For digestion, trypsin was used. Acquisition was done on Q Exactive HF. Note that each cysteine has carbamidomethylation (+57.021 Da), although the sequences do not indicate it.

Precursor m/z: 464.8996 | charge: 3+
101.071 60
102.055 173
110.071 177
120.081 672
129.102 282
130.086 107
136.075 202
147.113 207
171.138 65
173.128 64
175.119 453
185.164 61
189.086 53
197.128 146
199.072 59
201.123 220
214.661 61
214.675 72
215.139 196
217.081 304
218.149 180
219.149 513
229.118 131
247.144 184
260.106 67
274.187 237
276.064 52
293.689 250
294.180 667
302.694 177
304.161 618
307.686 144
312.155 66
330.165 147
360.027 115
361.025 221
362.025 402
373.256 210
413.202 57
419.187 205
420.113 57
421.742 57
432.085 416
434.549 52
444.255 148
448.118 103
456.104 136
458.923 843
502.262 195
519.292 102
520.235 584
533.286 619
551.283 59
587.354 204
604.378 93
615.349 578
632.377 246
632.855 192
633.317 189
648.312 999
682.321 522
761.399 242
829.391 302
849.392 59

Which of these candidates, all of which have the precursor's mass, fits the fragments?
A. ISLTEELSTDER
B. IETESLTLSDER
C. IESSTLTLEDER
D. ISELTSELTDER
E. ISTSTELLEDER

D fits best. Match counts for b and y ions: 6 for A, 3 for B, 4 for C, 8 for D and 4 for E.

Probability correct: 0.99
Fragment matches: 304.161 = y2 | 520.235 = y4 | 175.119 = y1 | 201.123 = b2 | 419.187 = y3 | 633.317 = y5 | 102.055 = E immonium | 330.165 = b3 | 312.155 = b3-H2O | 173.128 = a2 | 849.392 = y7